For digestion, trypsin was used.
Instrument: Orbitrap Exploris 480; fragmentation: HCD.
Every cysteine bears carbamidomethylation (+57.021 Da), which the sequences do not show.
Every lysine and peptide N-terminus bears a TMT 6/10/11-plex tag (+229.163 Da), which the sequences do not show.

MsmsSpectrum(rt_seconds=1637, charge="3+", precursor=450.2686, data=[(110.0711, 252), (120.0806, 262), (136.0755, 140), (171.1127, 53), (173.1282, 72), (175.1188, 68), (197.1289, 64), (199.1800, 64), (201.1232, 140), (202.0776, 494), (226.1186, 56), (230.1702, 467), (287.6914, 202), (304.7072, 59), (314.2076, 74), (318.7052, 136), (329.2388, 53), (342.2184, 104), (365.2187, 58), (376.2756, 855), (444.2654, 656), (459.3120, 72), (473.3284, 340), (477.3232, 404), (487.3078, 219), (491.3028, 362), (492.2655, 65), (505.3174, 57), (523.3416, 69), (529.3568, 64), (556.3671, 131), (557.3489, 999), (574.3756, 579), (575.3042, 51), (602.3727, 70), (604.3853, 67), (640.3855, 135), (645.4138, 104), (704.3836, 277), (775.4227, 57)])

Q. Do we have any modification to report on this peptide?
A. Yes, it carries oxidation on M4.

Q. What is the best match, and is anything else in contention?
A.
1. VDLM[Oxidation]APTK, near certain, 99%

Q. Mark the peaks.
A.
- 557.3489: b3
- 376.2756: y1
- 444.2654: b2
- 574.3756: y3
- 230.1702: intact tag
- 477.3232: y2
- 704.3836: b4
- 287.6914: y3++
- 640.3855: b4-CH4SO
- 556.3671: y3-H2O
- 645.4138: y4
- 314.2076: y4-H2O++
- 459.3120: y2-H2O
- 529.3568: a3
- 775.4227: b5
- 329.2388: b1

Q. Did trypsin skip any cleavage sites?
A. Count: 0.